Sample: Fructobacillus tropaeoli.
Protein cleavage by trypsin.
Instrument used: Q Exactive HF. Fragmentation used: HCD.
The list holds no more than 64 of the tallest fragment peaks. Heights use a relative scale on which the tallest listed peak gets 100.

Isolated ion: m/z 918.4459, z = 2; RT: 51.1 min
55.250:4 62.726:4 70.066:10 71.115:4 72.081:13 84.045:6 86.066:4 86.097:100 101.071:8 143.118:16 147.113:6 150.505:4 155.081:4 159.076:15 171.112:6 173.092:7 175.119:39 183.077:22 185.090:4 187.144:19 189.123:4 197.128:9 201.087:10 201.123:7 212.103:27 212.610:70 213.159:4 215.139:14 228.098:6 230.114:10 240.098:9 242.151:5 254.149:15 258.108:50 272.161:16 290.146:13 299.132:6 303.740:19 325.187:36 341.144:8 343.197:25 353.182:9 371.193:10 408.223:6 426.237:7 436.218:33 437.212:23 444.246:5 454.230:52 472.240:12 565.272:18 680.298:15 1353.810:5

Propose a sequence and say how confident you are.
EAGLTLSDQQIDQFDR
ID confidence: firm, 99%
Competing matches: none

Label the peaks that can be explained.
84.045 -> immonium E-18; 86.097 -> immonium L/I; 101.071 -> immonium Q; 143.118 -> GL-28 internal; 171.112 -> GL internal; 173.092 -> a_2; 175.119 -> y_1; 183.077 -> b_2-18; 187.144 -> LT-28 internal; 197.128 -> LT-18 internal; 201.087 -> b_2; 201.123 -> LS internal; 215.139 -> LT internal; 230.114 -> a_3; 240.098 -> b_3-18; 242.151 -> QI internal; 254.149 -> GLT-18 internal; 258.108 -> b_3; 272.161 -> GLT internal; 290.146 -> y_2; 343.197 -> a_4; 353.182 -> b_4-18; 371.193 -> b_4; 437.212 -> y_3; 444.246 -> a_5; 454.230 -> b_5-18; 472.240 -> b_5; 565.272 -> y_4; 680.298 -> y_5

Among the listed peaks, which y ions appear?
y1, y2, y3, y4 and y5.